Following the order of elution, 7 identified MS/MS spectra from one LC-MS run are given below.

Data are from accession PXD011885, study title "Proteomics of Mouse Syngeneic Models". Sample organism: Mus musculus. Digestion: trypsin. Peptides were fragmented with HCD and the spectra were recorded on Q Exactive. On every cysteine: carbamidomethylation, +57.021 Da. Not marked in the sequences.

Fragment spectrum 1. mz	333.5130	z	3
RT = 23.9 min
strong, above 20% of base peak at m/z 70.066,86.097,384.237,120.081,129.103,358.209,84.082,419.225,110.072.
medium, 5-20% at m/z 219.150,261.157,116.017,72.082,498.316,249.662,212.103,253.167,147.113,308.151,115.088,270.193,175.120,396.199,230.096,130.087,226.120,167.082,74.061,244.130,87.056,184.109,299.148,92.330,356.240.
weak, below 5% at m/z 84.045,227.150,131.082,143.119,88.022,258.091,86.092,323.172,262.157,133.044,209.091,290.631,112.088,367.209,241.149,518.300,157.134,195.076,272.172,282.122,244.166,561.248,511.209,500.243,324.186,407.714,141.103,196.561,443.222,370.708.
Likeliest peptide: LRNPCPNK (prob. 99%)
Explained peaks:
| m/z | ion |
|---|---|
| 70.066 | imm P |
| 74.061 | y1^2 |
| 84.082 | imm K-NH3 |
| 86.097 | imm L/I |
| 87.056 | imm N |
| 112.088 | imm R-NH3 |
| 129.103 | y1-H2O |
| 130.087 | y1-NH3 |
| 131.082 | y2^2 |
| 133.044 | imm C(cam) |
| 147.113 | y1 |
| 184.109 | b3-NH3^2 |
| 212.103 | internal-NP |
| 230.096 | internal-PC-CO |
| 241.149 | b4^2 |
| 244.130 | y2-NH3 |
| 253.167 | b2-NH3 |
| 258.091 | internal-PC |
| 261.157 | y2 |
| 270.193 | b2 |
| 308.151 | y5^2 |
| 356.240 | a3 |
| 358.209 | y3 |
| 367.209 | b3-NH3 |
| 384.237 | b3 |
| 443.222 | y7^2 |

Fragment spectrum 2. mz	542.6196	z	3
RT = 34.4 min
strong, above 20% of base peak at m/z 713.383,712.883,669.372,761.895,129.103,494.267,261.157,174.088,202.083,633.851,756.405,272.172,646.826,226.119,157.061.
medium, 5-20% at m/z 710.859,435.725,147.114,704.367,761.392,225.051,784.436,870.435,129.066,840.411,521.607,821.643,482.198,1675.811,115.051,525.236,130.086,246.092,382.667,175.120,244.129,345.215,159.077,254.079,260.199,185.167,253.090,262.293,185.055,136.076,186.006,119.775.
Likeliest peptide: NSSATRPQGPAGQLNK (prob. 90%)
Explained peaks:
| m/z | ion |
|---|---|
| 129.066 | internal-AG |
| 129.103 | y1-H2O |
| 130.086 | y1-NH3 |
| 147.114 | y1 |
| 159.077 | internal-SA |
| 174.088 | a2 |
| 185.055 | b2-NH3 |
| 202.083 | b2 |
| 226.119 | internal-PQ |
| 244.129 | y2-NH3 |
| 261.157 | y2 |
| 633.851 | y12^2 |
| 669.372 | y13^2 |
| 704.367 | y14-NH3^2 |
| 712.883 | y14^2 |
| 713.383 | y14^2 M+1 |
| 756.405 | y15^2 |
| 784.436 | y8 |

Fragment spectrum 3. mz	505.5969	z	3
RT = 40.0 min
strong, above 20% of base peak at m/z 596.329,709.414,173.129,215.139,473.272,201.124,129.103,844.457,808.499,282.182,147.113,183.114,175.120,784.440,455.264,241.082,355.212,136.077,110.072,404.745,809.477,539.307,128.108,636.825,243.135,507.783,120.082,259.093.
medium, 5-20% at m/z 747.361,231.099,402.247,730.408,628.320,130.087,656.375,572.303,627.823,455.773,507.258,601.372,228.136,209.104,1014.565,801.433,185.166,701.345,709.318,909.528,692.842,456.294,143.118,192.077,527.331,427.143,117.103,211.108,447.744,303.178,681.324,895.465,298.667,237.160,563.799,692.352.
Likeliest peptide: IEEEGLNEKPGTAK (prob. 99%)
Explained peaks:
| m/z | ion |
|---|---|
| 129.103 | y1-H2O |
| 130.087 | y1-NH3 |
| 147.113 | y1 |
| 201.124 | y2-NH3 |
| 215.139 | a2 |
| 228.136 | y5-H2O^2 |
| 243.135 | b2 |
| 455.264 | y5-H2O |
| 473.272 | y5 |
| 507.783 | y10^2 |
| 563.799 | y11-NH3^2 |
| 572.303 | y11^2 |
| 601.372 | y6 |
| 627.823 | y12-H2O^2 |
| 628.320 | y12-NH3^2 |
| 636.825 | y12^2 |
| 692.352 | y13-H2O^2 |
| 692.842 | y13-NH3^2 |
| 701.345 | y13^2 |
| 730.408 | y7 |
| 844.457 | y8 |
| 1014.565 | y10 |

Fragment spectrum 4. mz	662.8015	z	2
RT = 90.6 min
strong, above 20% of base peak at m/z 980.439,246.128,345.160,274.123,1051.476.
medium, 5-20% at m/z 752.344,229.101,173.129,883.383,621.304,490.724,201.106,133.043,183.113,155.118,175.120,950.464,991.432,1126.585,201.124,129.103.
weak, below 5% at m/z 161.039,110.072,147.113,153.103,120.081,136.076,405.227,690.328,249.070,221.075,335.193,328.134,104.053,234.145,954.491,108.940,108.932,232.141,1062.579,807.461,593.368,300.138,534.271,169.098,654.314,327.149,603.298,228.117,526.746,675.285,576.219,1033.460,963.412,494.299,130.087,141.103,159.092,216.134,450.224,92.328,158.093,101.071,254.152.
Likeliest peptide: CLAPMMSEVMR (prob. 99%)
Explained peaks:
| m/z | ion |
|---|---|
| 104.053 | imm M |
| 133.043 | a1 |
| 141.103 | internal-AP-CO |
| 158.093 | y1-NH3 |
| 169.098 | internal-AP |
| 175.120 | y1 |
| 201.106 | internal-PM-CO |
| 229.101 | internal-PM |
| 246.128 | a2 |
| 274.123 | b2 |
| 300.138 | internal-APM |
| 327.149 | b3-H2O |
| 345.160 | b3 |
| 405.227 | y3 |
| 490.724 | y8^2 |
| 534.271 | y4 |
| 576.219 | internal-PMMSE |
| 603.298 | y5-H2O |
| 621.304 | y5 |
| 675.285 | internal-PMMSEV |
| 752.344 | y6 |
| 883.383 | y7 |
| 963.412 | y8-NH3 |
| 980.439 | y8 |
| 1033.460 | y9-H2O |
| 1051.476 | y9 |

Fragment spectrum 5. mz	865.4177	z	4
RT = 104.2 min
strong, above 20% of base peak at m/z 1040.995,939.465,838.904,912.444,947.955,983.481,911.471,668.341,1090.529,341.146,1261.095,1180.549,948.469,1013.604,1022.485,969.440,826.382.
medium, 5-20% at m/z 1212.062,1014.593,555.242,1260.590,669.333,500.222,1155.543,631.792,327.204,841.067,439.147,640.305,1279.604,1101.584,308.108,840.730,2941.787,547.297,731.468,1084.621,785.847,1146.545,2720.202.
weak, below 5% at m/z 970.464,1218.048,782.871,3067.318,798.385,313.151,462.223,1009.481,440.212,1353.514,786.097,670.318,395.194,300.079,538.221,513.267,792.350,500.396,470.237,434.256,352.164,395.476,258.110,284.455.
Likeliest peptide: GNDGRPTQLPNEVDAAFPLERPDWDYTTQR (prob. 90%)
Explained peaks:
| m/z | ion |
|---|---|
| 258.110 | internal-DAA |
| 341.146 | b7-NH3^2 |
| 440.212 | internal-PNEV |
| 470.237 | b9^2 |
| 500.222 | b5 |
| 555.242 | internal-PNEVD |
| 631.792 | b12-NH3^2 |
| 640.305 | b12^2 |
| 668.341 | y5 |
| 782.871 | b15^2 |
| 798.385 | a8 |
| 826.382 | b8 |
| 838.904 | y13^2 |
| 840.730 | y21^3 |
| 841.067 | y21^3 M+1 |
| 911.471 | a9 |
| 912.444 | y14^2 |
| 939.465 | b9 |
| 947.955 | y15^2 |
| 969.440 | y7 |
| 983.481 | y16^2 |
| 1040.995 | y17^2 |
| 1090.529 | y18^2 |
| 1146.545 | y19-NH3^2 |
| 1212.062 | y20^2 |
| 1260.590 | y21^2 |
| 1261.095 | y21^2 M+1 |
| 1279.604 | b12 |

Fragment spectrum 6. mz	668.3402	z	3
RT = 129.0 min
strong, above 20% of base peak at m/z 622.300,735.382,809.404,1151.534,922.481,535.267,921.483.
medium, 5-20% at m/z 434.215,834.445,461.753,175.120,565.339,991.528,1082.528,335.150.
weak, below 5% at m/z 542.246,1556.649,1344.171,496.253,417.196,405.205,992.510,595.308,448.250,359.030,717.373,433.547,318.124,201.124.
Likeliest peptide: VPAPSIEDICSVLSTVCR (prob. 99%)
Explained peaks:
| m/z | ion |
|---|---|
| 175.120 | y1 |
| 201.124 | internal-SI |
| 318.124 | y2-NH3 |
| 335.150 | y2 |
| 417.196 | y3-NH3 |
| 434.215 | y3 |
| 535.267 | y4 |
| 542.246 | internal-PSIED |
| 565.339 | b6 |
| 595.308 | internal-PAPSIE |
| 622.300 | y5 |
| 717.373 | y6-H2O |
| 735.382 | y6 |
| 809.404 | b8 |
| 834.445 | y7 |
| 921.483 | y8 |
| 922.481 | b9 |
| 1082.528 | b10 |
| 1151.534 | b11-H2O |

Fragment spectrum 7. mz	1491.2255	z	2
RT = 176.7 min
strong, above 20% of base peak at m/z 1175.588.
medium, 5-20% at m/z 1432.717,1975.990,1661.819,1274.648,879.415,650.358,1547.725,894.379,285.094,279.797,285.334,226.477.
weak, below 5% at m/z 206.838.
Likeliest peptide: DASDMVQFINSILDGTVPAQGGDSIFQR (prob. 90%)
Explained peaks:
| m/z | ion |
|---|---|
| 650.358 | y5 |
| 879.415 | y8 |
| 894.379 | b8 |
| 1175.588 | y11 |
| 1274.648 | y12 |
| 1432.717 | y14 |
| 1547.725 | y15 |